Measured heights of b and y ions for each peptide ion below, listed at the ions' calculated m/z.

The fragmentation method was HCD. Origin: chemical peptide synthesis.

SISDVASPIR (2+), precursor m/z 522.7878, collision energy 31
175.119:10 <y(1)>
201.123:28 <b(2)>
288.155:3 <b(3)>
288.203:1 <y(2)>
385.256:7 <y(3)>
403.182:8 <b(4)>
472.288:22 <y(4)>
502.251:1 <b(5)>
543.325:51 <y(5)>
642.393:21 <y(6)>
757.420:17 <y(7)>
844.452:100 <y(8)>

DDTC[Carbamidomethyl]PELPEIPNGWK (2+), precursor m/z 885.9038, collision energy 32
147.113:11 <y(1)>
231.061:13 <b(2)>
332.109:16 <b(3)>
333.192:3 <y(2)>
390.214:9 <y(3)>
470.748:3 <y(8)^2>
492.139:5 <b(4)>
504.257:5 <y(4)>
601.309:100 <y(5)>
640.338:6 <y(11)^2>
714.393:18 <y(6)>
718.235:4 <b(6)>
831.319:5 <b(7)>
940.489:91 <y(8)>
1053.573:18 <y(9)>
1182.615:3 <y(10)>
1279.668:46 <y(11)>

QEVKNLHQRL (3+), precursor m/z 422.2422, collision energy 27
132.102:1 <y(1)>
258.108:10 <b(2)>
277.164:47 <y(4)^2>
288.203:8 <y(2)>
333.706:34 <y(5)^2>
357.177:2 <b(3)>
390.727:34 <y(6)^2>
454.775:92 <y(7)^2>
485.272:2 <b(4)>
504.309:100 <y(8)^2>
553.320:78 <y(4)>
567.312:4 <b(9)^2>
568.830:35 <y(9)^2>
666.405:19 <y(5)>
780.448:22 <y(6)>
908.542:2 <y(7)>

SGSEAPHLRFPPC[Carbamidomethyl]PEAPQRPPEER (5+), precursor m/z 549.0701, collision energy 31
145.061:18 <b(2)>
175.119:7 <y(1)>
232.093:2 <b(3)>
304.162:13 <y(2)>
336.846:7 <y(8)^3>
393.868:3 <b(11)^3>
435.890:19 <y(11)^3>
456.238:4 <y(7)^2>
468.238:2 <b(9)^2>
479.563:2 <b(13)^3>
504.765:43 <y(8)^2>
540.283:51 <y(9)^2>
541.773:5 <b(10)^2>
553.935:7 <y(14)^3>
590.299:4 <b(11)^2>
604.805:13 <y(10)^2>
627.310:7 <y(5)>
638.825:3 <b(12)^2>
653.331:100 <y(11)^2>
654.992:4 <y(16)^3>
692.686:10 <y(17)^3>
718.841:12 <b(13)^2>
733.346:6 <y(12)^2>
738.373:6 <y(18)^3>
767.367:3 <b(14)^2>
770.724:26 <y(19)^3>
781.873:11 <y(13)^2>
794.403:10 <y(20)^3>
830.399:3 <y(14)^2>
831.888:2 <b(15)^2>
837.417:3 <y(21)^3>

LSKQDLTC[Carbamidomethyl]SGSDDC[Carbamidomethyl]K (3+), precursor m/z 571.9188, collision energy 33
147.113:28 <y(1)>
201.123:15 <b(2)>
307.143:52 <y(2)>
393.721:15 <b(7)^2>
422.170:13 <y(3)>
464.660:18 <y(8)^2>
624.229:25 <y(5)>
681.251:59 <y(6)>
685.388:15 <b(6)>
757.317:20 <y(13)^2>
768.283:100 <y(7)>
786.436:12 <b(7)>
800.833:31 <y(14)^2>
928.314:41 <y(8)>
1029.361:17 <y(9)>

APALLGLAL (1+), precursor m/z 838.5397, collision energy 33
132.102:1 <y(1)>
169.097:57 <b(2)>
203.139:10 <y(2)>
240.134:80 <b(3)>
316.223:2 <y(3)>
353.218:100 <b(4)>
373.245:2 <y(4)>
466.302:33 <b(5)>
486.329:5 <y(5)>
523.324:72 <b(6)>
599.413:2 <y(6)>
636.408:39 <b(7)>
707.445:13 <b(8)>
767.503:2 <y(8)>

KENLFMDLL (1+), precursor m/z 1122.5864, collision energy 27
258.145:8 <b(2)>
485.272:22 <b(4)>
632.340:36 <b(5)>
763.381:50 <b(6)>
878.408:94 <b(7)>
991.492:100 <b(8)>

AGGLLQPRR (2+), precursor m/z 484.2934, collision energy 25
129.066:7 <b(2)>
175.119:100 <y(1)>
186.087:16 <b(3)>
278.669:12 <y(4)^2>
299.171:63 <b(4)>
335.211:19 <y(5)^2>
391.753:10 <y(6)^2>
412.255:45 <b(5)>
420.264:28 <y(7)^2>
428.273:66 <y(3)>
448.775:23 <y(8)^2>
540.314:41 <b(6)>
556.331:29 <y(4)>
669.415:19 <y(5)>
793.468:71 <b(8)>

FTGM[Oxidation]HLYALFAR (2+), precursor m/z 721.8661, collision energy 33
175.119:16 <y(1)>
246.156:7 <y(2)>
249.123:6 <b(2)>
306.145:8 <b(3)>
393.224:15 <y(3)>
453.180:6 <b(4)>
495.780:36 <y(8)^2>
506.309:12 <y(4)>
569.297:6 <y(9)^2>
577.346:33 <y(5)>
590.239:7 <b(5)>
597.808:12 <y(10)^2>
648.332:18 <y(11)^2>
703.323:9 <b(6)>
740.409:100 <y(6)>
853.493:67 <y(7)>
866.387:3 <b(7)>
937.424:4 <b(8)>
990.552:41 <y(8)>
1050.508:4 <b(9)>
1194.609:5 <y(10)>

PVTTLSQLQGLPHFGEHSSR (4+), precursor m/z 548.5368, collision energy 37
175.119:8 <y(1)>
197.128:27 <b(2)>
243.625:2 <y(4)^2>
262.151:4 <y(2)>
298.176:27 <b(3)>
319.483:2 <y(8)^3>
336.657:2 <y(6)^2>
349.183:12 <y(3)>
351.834:6 <y(9)^3>
399.224:28 <b(4)>
410.191:11 <y(7)^2>
451.222:1 <y(12)^3>
478.720:44 <y(8)^2>
486.242:19 <y(4)>
512.308:15 <b(5)>
527.247:100 <y(9)^2>
583.789:4 <y(10)^2>
599.340:8 <b(6)>
612.299:21 <y(11)^2>
615.284:4 <y(5)>
672.306:43 <y(6)>
676.329:5 <y(12)^2>
727.398:9 <b(7)>
732.871:6 <y(13)^2>
819.374:54 <y(7)>
840.416:3 <y(15)^2>
956.433:14 <y(8)>
1053.486:40 <y(9)>
1166.570:1 <y(10)>
1223.592:4 <y(11)>